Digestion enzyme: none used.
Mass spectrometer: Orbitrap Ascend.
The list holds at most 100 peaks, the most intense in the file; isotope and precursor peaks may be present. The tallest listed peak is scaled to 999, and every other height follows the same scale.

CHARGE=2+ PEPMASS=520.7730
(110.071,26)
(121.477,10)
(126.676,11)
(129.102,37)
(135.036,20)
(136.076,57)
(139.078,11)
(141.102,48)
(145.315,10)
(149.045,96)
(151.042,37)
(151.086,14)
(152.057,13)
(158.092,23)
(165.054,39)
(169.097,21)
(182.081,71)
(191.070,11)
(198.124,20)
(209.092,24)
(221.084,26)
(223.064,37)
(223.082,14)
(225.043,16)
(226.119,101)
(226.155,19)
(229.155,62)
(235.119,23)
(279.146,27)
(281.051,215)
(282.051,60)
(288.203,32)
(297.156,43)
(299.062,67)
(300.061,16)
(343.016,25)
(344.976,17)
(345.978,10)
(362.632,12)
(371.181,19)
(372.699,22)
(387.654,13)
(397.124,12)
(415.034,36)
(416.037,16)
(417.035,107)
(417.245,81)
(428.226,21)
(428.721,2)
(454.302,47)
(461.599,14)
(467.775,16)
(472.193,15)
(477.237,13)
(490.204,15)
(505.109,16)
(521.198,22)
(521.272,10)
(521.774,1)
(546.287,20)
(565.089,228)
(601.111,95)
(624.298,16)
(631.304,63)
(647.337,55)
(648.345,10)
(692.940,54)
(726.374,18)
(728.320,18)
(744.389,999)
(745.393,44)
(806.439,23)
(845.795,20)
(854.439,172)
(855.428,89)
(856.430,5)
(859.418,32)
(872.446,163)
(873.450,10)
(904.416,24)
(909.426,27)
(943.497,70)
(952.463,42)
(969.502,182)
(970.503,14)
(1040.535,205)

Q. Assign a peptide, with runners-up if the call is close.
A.
  APQPTEERL (99%)

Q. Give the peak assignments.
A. 141.102 = a_2, 151.086 = b_2-H2O, 169.097 = b_2, 198.124 = int(PQ-CO), 226.119 = int(PQ), 279.146 = b_3-H2O, 288.203 = y_2, 297.156 = b_3, 372.699 = y_6(2+), 417.245 = y_3, 546.287 = y_4, 624.298 = b_6, 647.337 = y_5, 648.345 = y_5 13C, 726.374 = y_6-H2O, 744.389 = y_6, 745.393 = y_6 13C, 854.439 = y_7-H2O, 855.428 = y_7-NH3, 856.430 = y_7-NH3 13C, 872.446 = y_7, 873.450 = y_7 13C, 969.502 = y_8, 970.503 = y_8 13C, 1040.535 = parent

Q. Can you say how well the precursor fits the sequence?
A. The computed m/z is 520.7722; the error is therefore +1.6 ppm.

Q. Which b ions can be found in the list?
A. b2, b3 and b6.